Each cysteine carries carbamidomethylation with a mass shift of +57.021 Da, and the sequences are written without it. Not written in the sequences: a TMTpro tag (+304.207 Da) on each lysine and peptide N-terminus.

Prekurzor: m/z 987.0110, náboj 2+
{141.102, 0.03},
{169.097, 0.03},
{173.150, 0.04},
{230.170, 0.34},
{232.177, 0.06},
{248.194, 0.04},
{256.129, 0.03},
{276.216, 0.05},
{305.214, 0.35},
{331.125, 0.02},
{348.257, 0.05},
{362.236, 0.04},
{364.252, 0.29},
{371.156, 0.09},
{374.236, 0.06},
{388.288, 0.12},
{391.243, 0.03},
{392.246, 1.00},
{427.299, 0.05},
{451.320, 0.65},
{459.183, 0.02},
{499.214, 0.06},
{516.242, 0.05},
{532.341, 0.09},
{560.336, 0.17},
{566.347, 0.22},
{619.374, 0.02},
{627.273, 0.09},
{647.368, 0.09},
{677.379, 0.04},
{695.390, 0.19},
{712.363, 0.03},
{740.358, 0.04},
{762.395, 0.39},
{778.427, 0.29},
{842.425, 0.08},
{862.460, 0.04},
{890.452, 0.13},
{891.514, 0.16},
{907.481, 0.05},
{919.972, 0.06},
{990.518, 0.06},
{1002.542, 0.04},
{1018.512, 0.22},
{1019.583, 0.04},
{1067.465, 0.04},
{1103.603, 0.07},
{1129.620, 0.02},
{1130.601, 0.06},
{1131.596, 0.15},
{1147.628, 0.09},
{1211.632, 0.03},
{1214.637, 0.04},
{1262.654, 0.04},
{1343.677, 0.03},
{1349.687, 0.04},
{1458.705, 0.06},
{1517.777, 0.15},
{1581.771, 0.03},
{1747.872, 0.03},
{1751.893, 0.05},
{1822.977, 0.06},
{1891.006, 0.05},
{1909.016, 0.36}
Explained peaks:
- 141.102: int(PA-CO)
- 169.097: int(PA)
- 256.129: int(PAS)
- 305.214: intact tag
- 331.125: int(SDQ)
- 364.252: a1+
- 371.156: int(PASD)
- 392.246: b1+
- 451.320: y1+
- 459.183: int(SDQQ)
- 499.214: int(PASDQ)
- 532.341: a3+
- 560.336: b3+
- 566.347: y2+
- 619.374: a4+
- 627.273: int(PASDQQ)
- 647.368: b4+
- 677.379: y3-H2O+
- 695.390: y3+
- 762.395: b5+
- 778.427: y4-CH4SO+
- 842.425: y4+
- 862.460: a6+
- 890.452: b6+
- 891.514: y5-CH4SO+
- 990.518: a7+
- 1018.512: b7+
- 1103.603: a8+
- 1131.596: b8+
- 1147.628: y7-CH4SO+
- 1211.632: y7+
- 1214.637: b9-CH4SO+
- 1262.654: y8-CH4SO+
- 1343.677: b10-CH4SO+
- 1349.687: y9-CH4SO+
- 1458.705: b11-CH4SO+
- 1517.777: y11-CH4SO+
- 1581.771: y11+
ID: SPASDQQLM(ox)EDK
Confidence: 0.99
Competing matches: none close
Chemical formula: C70[13C]14H139N17[15N]4O30S
Monoisotopic mass: 1972.0069 Da
Precursor error: +0.3 ppm
Bond coverage: 10 of 11
Neutral mass: 1972.007 Da

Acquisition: Sampled organism(s): Homo sapiens. The study profiled the effects of 46 drugs and 8 tool compounds with different levels of liver-injury concern on the secretome of HepaRG hepatocyte-like cells, using TMT-based proteomics. Intracellular thermal proteome profiling was used to link dysregulated mechanisms to extracellular markers. Conditions of this sample: strain: HepaRG. Proteins were cut into peptides with trypsin.